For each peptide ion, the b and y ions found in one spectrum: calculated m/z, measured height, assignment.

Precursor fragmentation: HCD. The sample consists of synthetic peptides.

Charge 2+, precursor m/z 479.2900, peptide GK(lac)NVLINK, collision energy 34
147.113	322 <y1>
244.166	73 <y4(2+)>
258.145	695 <b2>
261.156	1000 <y2>
372.188	392 <b3>
374.240	492 <y3>
450.779	14 <y7(2+)>
471.256	191 <b4>
487.324	458 <y4>
584.340	54 <b5>
586.392	248 <y5>
700.435	716 <y6>

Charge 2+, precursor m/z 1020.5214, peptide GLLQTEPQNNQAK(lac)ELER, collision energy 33
171.113	62 <b2>
175.119	119 <y1>
284.197	76 <b3>
304.162	49 <y2>
412.255	17 <b4>
417.246	81 <y3>
513.303	22 <b5>
546.288	87 <y4>
642.346	17 <b6>
699.852	138 <y11(2+)>
746.404	78 <y5>
817.441	112 <y6>
945.500	61 <y7>
1059.543	92 <y8>
1173.586	123 <y9>
1301.644	44 <y10>
1398.697	1000 <y11>
1527.740	113 <y12>
1628.787	148 <y13>
1756.846	23 <y14>

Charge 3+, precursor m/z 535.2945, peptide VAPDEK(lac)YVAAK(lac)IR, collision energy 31
171.113	522 <b2>
175.119	404 <y1>
244.663	60 <y3(2+)>
288.203	170 <y2>
315.700	29 <y5(2+)>
356.679	10 <b6(2+)>
488.319	104 <y3>
559.356	575 <y4>
611.346	20 <y9(2+)>
630.393	1000 <y5>
712.351	81 <b6>
717.385	95 <y11(2+)>
729.462	173 <y6>
875.415	158 <b7>
892.525	87 <y7>
974.483	26 <b8>
1092.641	60 <y8>
1336.711	16 <y10>

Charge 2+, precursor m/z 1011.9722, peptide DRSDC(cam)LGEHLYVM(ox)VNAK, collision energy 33
147.113	331 <y1>
218.150	298 <y2>
272.135	99 <b2>
332.193	1000 <y3>
359.167	141 <b3>
431.261	499 <y4>
474.194	779 <b4>
578.297	271 <y5>
804.331	135 <b7>
840.428	200 <y7>

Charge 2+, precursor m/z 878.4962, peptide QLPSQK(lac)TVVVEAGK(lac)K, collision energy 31
147.113	814 <y1>
242.150	286 <b2>
347.229	1000 <y2>
404.250	203 <y3>
426.235	51 <b4>
475.287	256 <y4>
554.293	12 <b5>
604.330	119 <y5>
665.882	129 <y11(2+)>
703.398	305 <y6>
705.385	22 <b13(2+)>
757.925	719 <y13(2+)>
802.467	429 <y7>
805.443	25 <b14(2+)>
901.535	83 <y8>
1002.583	294 <y9>
1202.699	250 <y10>
1330.758	40 <y11>
1409.763	15 <b13>
1417.790	52 <y12>
1514.842	161 <y13>

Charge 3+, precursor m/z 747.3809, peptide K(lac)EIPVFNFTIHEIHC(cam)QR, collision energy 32
303.178	181 <y2>
330.166	1000 <b2>
443.250	682 <b3>
463.208	80 <y3>
540.303	555 <b4>
546.772	266 <y8(2+)>
600.267	172 <y4>
631.345	61 <b10(2+)>
639.371	49 <b5>
670.830	26 <y10(2+)>
727.852	247 <y11(2+)>
889.467	11 <b14(2+)>
979.453	35 <y7>

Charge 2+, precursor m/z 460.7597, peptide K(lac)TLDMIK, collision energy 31
147.113	965 <y1>
260.197	301 <y2>
302.171	374 <b2>
310.178	6 <y5(2+)>
331.165	42 <b5(2+)>
360.702	6 <y6(2+)>
391.237	277 <y3>
415.255	67 <b3>
506.264	272 <y4>
530.282	306 <b4>
619.348	851 <y5>
661.323	177 <b5>
720.396	1000 <y6>
774.407	28 <b6>

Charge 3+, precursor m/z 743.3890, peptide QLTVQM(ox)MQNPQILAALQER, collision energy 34
175.119	281 <y1>
242.150	178 <b2>
304.162	59 <y2>
343.198	59 <b3>
432.220	97 <y3>
442.266	36 <b4>
545.304	192 <y4>
569.833	61 <y10(2+)>
570.325	114 <b5>
616.341	459 <y5>
687.378	812 <y6>
717.360	95 <b6>
800.462	1000 <y7>
848.400	43 <b7>
893.951	33 <y15(2+)>
913.547	687 <y8>
976.459	115 <b8>
1041.605	132 <y9>
1090.502	208 <b9>
1138.658	528 <y10>
1252.701	93 <y11>
1315.613	44 <b11>